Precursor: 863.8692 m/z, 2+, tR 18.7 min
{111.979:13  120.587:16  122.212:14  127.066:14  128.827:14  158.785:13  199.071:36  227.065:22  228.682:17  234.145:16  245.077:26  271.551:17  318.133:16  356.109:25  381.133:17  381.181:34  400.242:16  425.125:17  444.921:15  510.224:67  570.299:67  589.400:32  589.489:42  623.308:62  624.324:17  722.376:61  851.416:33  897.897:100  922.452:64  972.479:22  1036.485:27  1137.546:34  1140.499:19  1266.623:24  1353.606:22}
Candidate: EDESETNAEVIEM(+15.99)SK (99%)
Chemical formula: C68H111N17O33S | Calculated monoisotopic mass: 1725.7251 Da | Matched intensity: 42% | Cleavages seen: 9 of 14 | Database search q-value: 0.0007 | Source protein: PTS system, glucose-specific IIBC component (ptsG-BC, Q183A0) | Protein positions: 410-424 | Protein's organism: Clostridioides difficile | Order not fixed by the main ion series: E1-D2, E3-E5, T6-N7, S14-K15
Peak identities: 227.065: b2-H2O | 234.145: y2 | 245.077: b2 | 356.109: b3-H2O | 381.181: y3 | 510.224: y4 | 623.308: y5 | 722.376: y6 | 851.416: y7 | 922.452: y8 | 1137.546: y10

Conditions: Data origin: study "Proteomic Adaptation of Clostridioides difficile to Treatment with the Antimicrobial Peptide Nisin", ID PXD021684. The biological source of the sample is Clostridioides difficile 630. Sample conditions: strain: 630Δerm; genotype: wild type; material: cells; medium: brain heart infusion; treatment: none (control, before nisin); time: 0 min; extract: membrane fraction; method: Q Exactive, top10 DDA. Peptides were generated by digestion with trypsin. These are HCD spectra.